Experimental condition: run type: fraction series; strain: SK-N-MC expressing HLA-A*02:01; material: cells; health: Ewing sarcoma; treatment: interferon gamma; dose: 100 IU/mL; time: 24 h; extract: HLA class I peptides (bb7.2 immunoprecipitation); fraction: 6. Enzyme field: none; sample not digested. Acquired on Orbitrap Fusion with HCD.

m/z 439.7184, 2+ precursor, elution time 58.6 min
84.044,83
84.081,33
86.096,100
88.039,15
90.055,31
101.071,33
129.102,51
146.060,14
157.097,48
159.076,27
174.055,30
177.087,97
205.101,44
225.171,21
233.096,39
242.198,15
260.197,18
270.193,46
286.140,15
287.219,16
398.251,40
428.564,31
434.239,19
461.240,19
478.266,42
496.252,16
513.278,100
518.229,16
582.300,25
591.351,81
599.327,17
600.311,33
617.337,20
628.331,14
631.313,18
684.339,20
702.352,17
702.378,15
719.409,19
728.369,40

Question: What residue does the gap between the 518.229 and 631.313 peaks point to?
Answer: The peaks are 113.084 apart, matching leucine or isoleucine (L/I) with residue mass 113.084.

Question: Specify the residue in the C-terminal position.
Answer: A, that is, alanine.

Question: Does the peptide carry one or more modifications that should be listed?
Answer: No, none.

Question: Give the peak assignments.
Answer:
m/z 90.055: y1
m/z 177.087: y2
m/z 233.096: b2
m/z 518.229: b5
m/z 631.313: b6
m/z 702.352: b7
m/z 159.076: y2-H2O
m/z 628.331: y7-H2O
m/z 684.339: b7-H2O
m/z 205.101: a2
m/z 286.140: internal-VGE
m/z 84.044: imm E-H2O
m/z 86.096: imm L/I

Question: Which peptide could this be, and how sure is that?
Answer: TMVGEIASA, probability 99%